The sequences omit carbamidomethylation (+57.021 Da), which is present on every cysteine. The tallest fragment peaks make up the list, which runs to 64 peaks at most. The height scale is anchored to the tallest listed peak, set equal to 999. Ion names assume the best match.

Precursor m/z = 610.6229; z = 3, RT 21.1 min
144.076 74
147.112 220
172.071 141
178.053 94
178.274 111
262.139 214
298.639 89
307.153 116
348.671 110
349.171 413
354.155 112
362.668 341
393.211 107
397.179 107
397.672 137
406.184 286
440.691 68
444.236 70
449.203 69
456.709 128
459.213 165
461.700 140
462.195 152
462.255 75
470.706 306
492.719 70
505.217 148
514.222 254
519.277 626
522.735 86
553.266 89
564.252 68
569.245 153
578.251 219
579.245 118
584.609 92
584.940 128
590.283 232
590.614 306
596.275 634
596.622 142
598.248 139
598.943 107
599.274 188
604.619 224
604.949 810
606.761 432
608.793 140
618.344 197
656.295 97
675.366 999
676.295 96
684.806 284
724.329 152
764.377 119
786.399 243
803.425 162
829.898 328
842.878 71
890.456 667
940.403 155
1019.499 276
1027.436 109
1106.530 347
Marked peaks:
| m/z | ion |
|---|---|
| 147.112 | y1 |
| 262.139 | y2 |
| 349.171 | y3 |
| 462.255 | y4 |
| 519.277 | y5 |
| 618.344 | y6 |
| 675.366 | y7 |
| 803.425 | y8 |
| 890.456 | y9 |
| 1019.499 | y10 |
| 1106.530 | y11 |
| 764.377 | y14++ |
| 829.898 | y15++ |
| 172.071 | b1 |
| 459.213 | b3 |
| 596.275 | b4 |
| 298.639 | b4++ |
| 724.329 | b5 |
| 362.668 | b5++ |
| 406.184 | b6++ |
| 940.403 | b7 |
| 470.706 | b7++ |
| 1027.436 | b8 |
| 514.222 | b8++ |
| 578.251 | b9++ |
| 606.761 | b10++ |
| 656.295 | b11++ |
| 684.806 | b12++ |
| 786.399 | y8-NH3 |
| 393.211 | y8-H2O++ |
| 608.793 | y12-H2O++ |
| 579.245 | b4-NH3 |
| 354.155 | b5-NH3++ |
| 397.179 | b6-H2O++ |
| 397.672 | b6-NH3++ |
| 461.700 | b7-H2O++ |
| 462.195 | b7-NH3++ |
| 505.217 | b8-H2O++ |
| 569.245 | b9-H2O++ |
| 598.248 | b10-NH3++ |
| 676.295 | b12-NH3++ |
| 144.076 | a1 |
| 604.619 | prec-H2O+++ |
| 604.949 | prec-NH3+++ |
| 553.266 | MRHQ internal |
Match: [Carbamyl]-QMRHQSESQGVGLSDK
Estimated confidence: 0.90
PTMs: carbamylation on the N-terminus
Error: -0.9 ppm
Explained intensity: 83%
Bonds covered: 15 of 15
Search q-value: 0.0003
Source protein: Breast cancer type 1 susceptibility protein (BRCA1, P38398)
Position in protein: 1323-1338
Protein's organism: Homo sapiens
Neutral mass: 1828.847 Da
Residues whose order the peaks leave open: none

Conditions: Species in the dataset: Homo sapiens and Mus musculus. Protein cleavage by trypsin. Spectra were recorded on Orbitrap Fusion Lumos using HCD fragmentation.